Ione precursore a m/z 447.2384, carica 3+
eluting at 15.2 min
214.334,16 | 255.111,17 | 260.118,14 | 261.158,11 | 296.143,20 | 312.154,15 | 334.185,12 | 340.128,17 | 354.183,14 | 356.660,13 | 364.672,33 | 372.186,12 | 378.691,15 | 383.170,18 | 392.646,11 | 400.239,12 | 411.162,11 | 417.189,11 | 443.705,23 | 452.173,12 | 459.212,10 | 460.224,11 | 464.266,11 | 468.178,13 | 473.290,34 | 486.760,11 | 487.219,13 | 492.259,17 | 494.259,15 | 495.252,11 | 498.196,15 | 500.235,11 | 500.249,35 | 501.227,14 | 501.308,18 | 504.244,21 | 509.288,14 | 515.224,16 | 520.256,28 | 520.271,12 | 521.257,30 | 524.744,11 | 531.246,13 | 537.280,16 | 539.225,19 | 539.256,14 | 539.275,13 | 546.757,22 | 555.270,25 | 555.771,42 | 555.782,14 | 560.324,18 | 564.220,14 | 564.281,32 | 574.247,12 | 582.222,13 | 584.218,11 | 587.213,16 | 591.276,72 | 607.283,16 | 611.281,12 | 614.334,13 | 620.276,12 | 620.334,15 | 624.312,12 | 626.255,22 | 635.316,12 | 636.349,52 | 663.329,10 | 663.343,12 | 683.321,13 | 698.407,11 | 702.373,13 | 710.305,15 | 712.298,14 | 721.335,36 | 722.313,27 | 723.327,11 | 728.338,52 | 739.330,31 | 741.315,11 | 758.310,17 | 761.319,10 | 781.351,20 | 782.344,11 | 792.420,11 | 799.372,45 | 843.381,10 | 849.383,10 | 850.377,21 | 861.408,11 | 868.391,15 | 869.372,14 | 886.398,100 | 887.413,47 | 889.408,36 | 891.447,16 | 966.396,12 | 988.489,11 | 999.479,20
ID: LVQISAHSDQNK (confident)
Modifications: none | Precursor mass error: +3.1 ppm | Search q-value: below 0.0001 | Protein: Rho GTPase-activating protein 1 (ARHGAP1, Q07960) | Protein positions: 375-386 | Species: Homo sapiens | Specificity: one end was not made by the enzyme | Stretches of unproven order: L1-V2, D9-Q10, N11-K12
Peaks accounted for:
261.158 → y2
296.143 → y5++
340.128 → int. HSD
364.672 → y6++
372.186 → y3-NH3
383.170 → int. SAHS
411.162 → int. AHSD
443.705 → y8++
487.219 → y4-NH3
500.249 → y9++
504.244 → y4
555.270 → y10-H2O++
555.771 → y10-NH3++
564.281 → y10++
574.247 → y5-NH3
591.276 → y5
728.338 → y6
781.351 → y7-H2O
782.344 → y7-NH3
799.372 → y7
868.391 → y8-H2O
869.372 → y8-NH3
886.398 → y8
999.479 → y9

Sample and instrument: Taxonomy: Homo sapiens. Enzymatic digestion was performed using trypsin. Run on timsTOF Pro.